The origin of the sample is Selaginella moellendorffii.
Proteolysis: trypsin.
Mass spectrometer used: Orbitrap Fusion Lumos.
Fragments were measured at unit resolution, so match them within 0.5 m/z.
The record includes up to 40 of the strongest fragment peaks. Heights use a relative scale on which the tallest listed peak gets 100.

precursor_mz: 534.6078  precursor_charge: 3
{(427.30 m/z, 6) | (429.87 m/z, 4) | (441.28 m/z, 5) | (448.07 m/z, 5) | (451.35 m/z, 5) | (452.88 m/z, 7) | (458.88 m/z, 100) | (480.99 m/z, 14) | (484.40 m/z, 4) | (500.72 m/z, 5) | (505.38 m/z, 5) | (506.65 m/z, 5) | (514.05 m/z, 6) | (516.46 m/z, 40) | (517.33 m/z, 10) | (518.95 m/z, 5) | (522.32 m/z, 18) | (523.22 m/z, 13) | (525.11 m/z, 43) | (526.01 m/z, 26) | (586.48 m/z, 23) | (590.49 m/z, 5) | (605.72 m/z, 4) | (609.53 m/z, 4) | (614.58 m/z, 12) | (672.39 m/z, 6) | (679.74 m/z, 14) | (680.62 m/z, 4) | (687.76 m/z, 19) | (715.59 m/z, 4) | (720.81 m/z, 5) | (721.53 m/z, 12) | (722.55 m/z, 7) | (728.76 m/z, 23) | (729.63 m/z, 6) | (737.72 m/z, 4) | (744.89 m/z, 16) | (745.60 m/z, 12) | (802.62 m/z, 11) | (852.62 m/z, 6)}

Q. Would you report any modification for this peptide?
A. No.

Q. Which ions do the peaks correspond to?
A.
458.88: y11³⁺
728.76: b12²⁺
687.76: y11²⁺
744.89: y12²⁺
614.58: b10²⁺
721.53: y6
722.55: y6 13C
441.28: b7²⁺
429.87: y7²⁺

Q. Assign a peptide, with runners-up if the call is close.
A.
- LDYRPVHMNTLDK | 0.98

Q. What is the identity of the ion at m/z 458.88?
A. The annotation at m/z 458.88 is y11³⁺, which stands for the last 11 residues (YRPVHMNTLDK), charge 3+.

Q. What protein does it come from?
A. Succinate dehydrogenase [ubiquinone] flavoprotein subunit, mitochondrial (SELMODRAFT_440964, D8RFR0), residues 604 to 616; number of other genes with the same peptide: 1.

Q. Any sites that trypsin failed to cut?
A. No.